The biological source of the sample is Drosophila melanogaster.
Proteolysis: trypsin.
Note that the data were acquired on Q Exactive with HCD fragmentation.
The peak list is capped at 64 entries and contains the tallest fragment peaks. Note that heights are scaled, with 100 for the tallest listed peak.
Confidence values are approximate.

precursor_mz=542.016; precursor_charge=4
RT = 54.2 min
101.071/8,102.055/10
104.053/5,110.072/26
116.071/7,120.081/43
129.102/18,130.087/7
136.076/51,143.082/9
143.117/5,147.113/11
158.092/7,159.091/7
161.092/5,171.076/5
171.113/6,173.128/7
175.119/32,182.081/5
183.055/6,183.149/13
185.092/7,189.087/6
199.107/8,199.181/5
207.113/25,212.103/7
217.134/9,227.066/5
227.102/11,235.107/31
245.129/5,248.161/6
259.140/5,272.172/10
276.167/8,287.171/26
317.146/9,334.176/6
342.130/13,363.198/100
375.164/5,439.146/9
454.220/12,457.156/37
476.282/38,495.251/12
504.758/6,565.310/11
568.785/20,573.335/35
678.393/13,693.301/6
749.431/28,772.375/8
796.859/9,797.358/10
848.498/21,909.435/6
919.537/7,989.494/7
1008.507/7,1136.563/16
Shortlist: {"FPNYLHHVQPEDDPLSTR": "99%"}
PTMs: none
Theoretical neutral mass: 2164.0338 Da
Share of listed intensity explained: 63%
Cleavages seen: 10 of 17
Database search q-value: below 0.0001
Protein match: RNA-binding protein spenito (nito, Q7KMJ6)
Residues: 297-314
Organism: Drosophila melanogaster
Measured neutral mass: 2164.035 Da
Peak identities:
101.071 imm(Q)
102.055 imm(E)
110.072 imm(H)
120.081 imm(F)
136.076 imm(Y)
158.092 y1-17
161.092 int(ST-28)
171.076 int(ST-18)
175.119 y1
189.087 int(ST)
199.107 int(PE-28)
212.103 int(PN)
217.134 a2
227.102 int(PE)
245.129 b2
259.140 y2-17
276.167 y2
287.171 y5(2+)
342.130 int(PED)
363.198 y3
375.164 int(PNY)
457.156 int(PEDD)
476.282 y4
504.758 b8(2+)
568.785 b9(2+)
573.335 y5
772.375 b6
796.859 b13(2+)
797.358 b13(2+) isotope
909.435 b7
1008.507 b8
1136.563 b9